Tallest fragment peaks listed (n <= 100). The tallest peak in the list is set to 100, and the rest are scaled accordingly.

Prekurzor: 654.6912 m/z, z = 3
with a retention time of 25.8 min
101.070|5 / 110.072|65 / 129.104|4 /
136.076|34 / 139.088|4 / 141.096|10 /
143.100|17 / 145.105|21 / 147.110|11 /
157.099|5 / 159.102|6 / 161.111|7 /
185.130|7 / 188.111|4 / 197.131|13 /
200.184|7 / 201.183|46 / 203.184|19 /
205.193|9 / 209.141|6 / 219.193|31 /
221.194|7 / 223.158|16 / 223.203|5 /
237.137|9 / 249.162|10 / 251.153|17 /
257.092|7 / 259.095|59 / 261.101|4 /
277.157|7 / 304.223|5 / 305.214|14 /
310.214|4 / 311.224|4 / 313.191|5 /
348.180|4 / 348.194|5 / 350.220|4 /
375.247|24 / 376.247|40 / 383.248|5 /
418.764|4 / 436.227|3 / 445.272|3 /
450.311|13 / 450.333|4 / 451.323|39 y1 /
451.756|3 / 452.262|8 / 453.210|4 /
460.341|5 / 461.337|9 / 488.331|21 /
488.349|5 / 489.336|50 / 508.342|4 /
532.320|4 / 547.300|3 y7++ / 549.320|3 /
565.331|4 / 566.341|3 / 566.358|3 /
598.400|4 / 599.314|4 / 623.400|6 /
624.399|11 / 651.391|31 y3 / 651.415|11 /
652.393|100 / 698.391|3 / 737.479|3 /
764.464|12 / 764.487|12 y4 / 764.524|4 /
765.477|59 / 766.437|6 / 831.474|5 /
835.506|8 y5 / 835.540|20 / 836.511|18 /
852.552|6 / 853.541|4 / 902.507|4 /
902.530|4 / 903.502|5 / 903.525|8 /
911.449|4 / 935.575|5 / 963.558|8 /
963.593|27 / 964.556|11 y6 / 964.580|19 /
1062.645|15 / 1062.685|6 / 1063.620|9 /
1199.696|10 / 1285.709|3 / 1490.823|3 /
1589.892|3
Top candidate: [iTRAQ8plex]-GFC[Carbamidomethyl]TVEEAIEAK[iTRAQ8plex]
Probability: 65%
Could also be: anything else (confidence 35%)
Neutral mass: 1961.052 Da

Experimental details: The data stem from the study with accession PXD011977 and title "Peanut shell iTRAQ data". organism=Arachis hypogaea. Experimental condition: run type: fraction series; material: shell; extract: high-pH reversed-phase peptide fraction; itraq channels: mixed treatment conditions. Digested with trypsin. Acquisition instrument: TripleTOF 5600.